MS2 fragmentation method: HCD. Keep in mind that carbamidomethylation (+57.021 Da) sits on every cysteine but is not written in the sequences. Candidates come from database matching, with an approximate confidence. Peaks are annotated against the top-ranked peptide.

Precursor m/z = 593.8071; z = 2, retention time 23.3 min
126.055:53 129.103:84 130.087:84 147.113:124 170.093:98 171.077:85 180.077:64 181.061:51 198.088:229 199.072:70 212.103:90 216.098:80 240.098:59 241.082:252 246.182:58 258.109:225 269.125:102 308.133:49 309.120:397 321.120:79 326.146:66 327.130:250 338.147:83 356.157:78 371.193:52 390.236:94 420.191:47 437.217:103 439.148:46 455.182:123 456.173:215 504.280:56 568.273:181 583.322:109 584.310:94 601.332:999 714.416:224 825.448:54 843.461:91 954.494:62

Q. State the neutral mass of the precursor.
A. 1185.600 Da [(m/z − 1.00728) × 2].

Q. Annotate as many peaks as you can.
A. 601.332 y6+ | 327.130 b3-NH3+ | 198.088 b2-H2O+ | 258.109 int. QE | 714.416 y7+ | 456.173 b4-NH3+ | 568.273 b5-H2O+ | 147.113 y1+ | 583.322 y6-H2O+ | 269.125 int. PNG | 390.236 y4+ | 584.310 y6-NH3+ | 843.461 y8+ | 212.103 int. PN | 129.103 y1-H2O+ | 130.087 y1-NH3+ | 216.098 b2+ | 356.157 int. PNGS | 199.072 b2-NH3+ | 326.146 b3-H2O+ | 954.494 y9-NH3+ | 240.098 int. QE-H2O | 246.182 y2+ | 504.280 y5+ | 825.448 y8-H2O+ | 371.193 int. QEL

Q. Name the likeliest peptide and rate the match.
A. QSQELPNGSVK
Probability: 0.99

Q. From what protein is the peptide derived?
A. Na(+)/H(+) exchange regulatory cofactor NHE-RF3 (PDZK1, Q5T2W1), residues 340 to 350 (shared; other genes: 1).

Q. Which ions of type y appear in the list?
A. y1, y2, y4, y5, y6, y7 and y8.

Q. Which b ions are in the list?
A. b2.

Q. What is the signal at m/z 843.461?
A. For m/z 843.461, the assignment is y8+: the last 8 residues (ELPNGSVK), charge 1+.